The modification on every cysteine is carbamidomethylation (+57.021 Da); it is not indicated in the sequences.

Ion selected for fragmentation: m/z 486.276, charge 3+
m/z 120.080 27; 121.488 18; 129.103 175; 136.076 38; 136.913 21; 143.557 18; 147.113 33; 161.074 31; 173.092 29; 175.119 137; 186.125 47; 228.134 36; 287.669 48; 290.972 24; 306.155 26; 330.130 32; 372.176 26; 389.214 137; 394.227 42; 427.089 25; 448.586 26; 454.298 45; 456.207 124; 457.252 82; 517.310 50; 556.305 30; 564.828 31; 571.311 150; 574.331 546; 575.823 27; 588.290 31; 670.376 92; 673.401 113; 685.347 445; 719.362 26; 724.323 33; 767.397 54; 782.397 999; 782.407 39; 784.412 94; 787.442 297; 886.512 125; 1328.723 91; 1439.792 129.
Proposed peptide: KAEELVNVGKVDR 0.99
PTMs: none | Calculated mass: 1455.8045 Da | Bonds covered: 9 of 12 | Taxon: Trichoplusia ni
Matched peaks:
y5+	574.331
y7+	787.442
b5+	571.311
y1+	175.119
y3+	389.214
y8+	886.512
y6+	673.401
b7+	784.412
b6+	670.376
y12+	1328.723
b7-NH3+	767.397
y4+	517.310
y5++	287.669
int GK	186.125
y7++	394.227
int AEE	330.130
y10++	564.828
y10-NH3++	556.305
b11-NH3++	575.823
int EEL	372.176

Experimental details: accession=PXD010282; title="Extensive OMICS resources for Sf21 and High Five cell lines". Organisms in this study: Spodoptera frugiperda and Trichoplusia ni. For digestion, trypsin was used. Processing: isotope clusters collapsed and converted to charge 1; other peaks left as measured.